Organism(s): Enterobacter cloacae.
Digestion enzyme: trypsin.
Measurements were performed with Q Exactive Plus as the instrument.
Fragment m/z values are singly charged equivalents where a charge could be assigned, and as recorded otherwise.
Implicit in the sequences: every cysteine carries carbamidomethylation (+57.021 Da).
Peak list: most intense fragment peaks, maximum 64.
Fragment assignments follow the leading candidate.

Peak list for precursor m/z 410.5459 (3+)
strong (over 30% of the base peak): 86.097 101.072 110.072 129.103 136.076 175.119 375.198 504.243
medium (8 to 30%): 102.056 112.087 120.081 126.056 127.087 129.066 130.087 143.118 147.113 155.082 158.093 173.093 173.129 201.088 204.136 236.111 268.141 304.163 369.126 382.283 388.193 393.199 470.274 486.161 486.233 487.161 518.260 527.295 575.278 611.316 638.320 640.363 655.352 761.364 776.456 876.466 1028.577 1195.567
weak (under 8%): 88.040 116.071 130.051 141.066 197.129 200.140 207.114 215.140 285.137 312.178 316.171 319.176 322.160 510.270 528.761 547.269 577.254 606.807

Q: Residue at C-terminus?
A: Arginine [R].

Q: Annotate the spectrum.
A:
- 175.12: y1
- 304.16: y2
- 375.20: y3
- 504.24: y4
- 575.28: y5
- 527.30: b4
- 655.35: b5
- 158.09: y1-NH3
- 486.23: y4-H2O
- 268.14: b2-NH3
- 510.27: b4-NH3
- 638.32: b5-NH3
- 319.18: b5-H2O++
- 101.07: a1
- 173.09: int. AE-CO
- 201.09: int. AE
- 86.10: imm L/I
- 102.06: imm E
- 112.09: imm R-NH3

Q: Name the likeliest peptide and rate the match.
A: QRLEQAEAER
Probability: 0.99
Alternative assignments: -

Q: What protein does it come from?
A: Chromosome partition protein MukB (mukB, A0A2T4Y0A0), residues 991 to 1000 (not unique: other genes encoding it, 1).

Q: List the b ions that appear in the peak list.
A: b4 and b5.